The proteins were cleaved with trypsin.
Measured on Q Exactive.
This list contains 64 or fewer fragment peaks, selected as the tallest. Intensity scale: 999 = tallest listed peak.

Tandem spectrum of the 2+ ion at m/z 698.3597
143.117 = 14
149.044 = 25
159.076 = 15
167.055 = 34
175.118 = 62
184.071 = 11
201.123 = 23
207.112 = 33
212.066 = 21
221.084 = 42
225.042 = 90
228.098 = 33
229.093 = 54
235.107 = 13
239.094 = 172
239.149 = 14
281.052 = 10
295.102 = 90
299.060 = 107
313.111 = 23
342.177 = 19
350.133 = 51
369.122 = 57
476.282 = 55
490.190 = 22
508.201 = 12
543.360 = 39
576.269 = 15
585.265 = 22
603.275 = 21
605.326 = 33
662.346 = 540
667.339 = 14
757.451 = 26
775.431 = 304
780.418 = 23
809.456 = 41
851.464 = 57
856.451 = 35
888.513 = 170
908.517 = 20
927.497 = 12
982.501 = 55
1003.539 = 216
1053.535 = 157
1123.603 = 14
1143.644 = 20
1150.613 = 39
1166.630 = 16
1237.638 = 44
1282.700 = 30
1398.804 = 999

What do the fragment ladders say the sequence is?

The neutral mass is 1394.705 Da for the 2+ precursor at m/z 698.3597.

y series, C-terminal residue first, counted from water plus a proton (19.018):
y1 175.118: +156.100 = R
y? 476.282: +301.164 = a stretch of undetermined residues
y? 605.326: +129.044 = E
y? 662.346: +57.020 = G
y? 775.431: +113.085 = L/I
y? 888.513: +113.082 = L/I
y? 1003.539: +115.026 = D
y? 1150.613: +147.074 = F
y? 1237.638: +87.025 = S
Gap from the last y ion to MH+: 158.07 = a gap that fits A + S, or G + T (order open)

b series from the N-terminal end, starting value H+ (1.007):
b2 159.076: +158.069 = a gap that fits A + S, or G + T (order open)
b? 508.201: +349.125 = a gap that fits W + Y (order open)

What the steps support is (158.069 Da)SFDLLGE(301.164 Da)R; they leave the rest open. Mass does not tell L from I, so L stands for either.

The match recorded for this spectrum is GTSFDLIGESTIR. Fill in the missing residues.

- GT: calculated 158.069, observed 158.069
- STI: calculated 301.164, observed 301.164
Total: 1394.704 Da calculated, 1394.705 Da from the precursor.

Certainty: firm
Fragment ions: 159.076 -> b2; 175.118 -> y1; 228.098 -> b3-H2O; 350.133 -> internal SFD; 476.282 -> y4; 490.190 -> b5-H2O; 508.201 -> b5; 603.275 -> b6-H2O; 605.326 -> y5; 662.346 -> y6; 775.431 -> y7; 888.513 -> y8; 1003.539 -> y9; 1150.613 -> y10; 1237.638 -> y11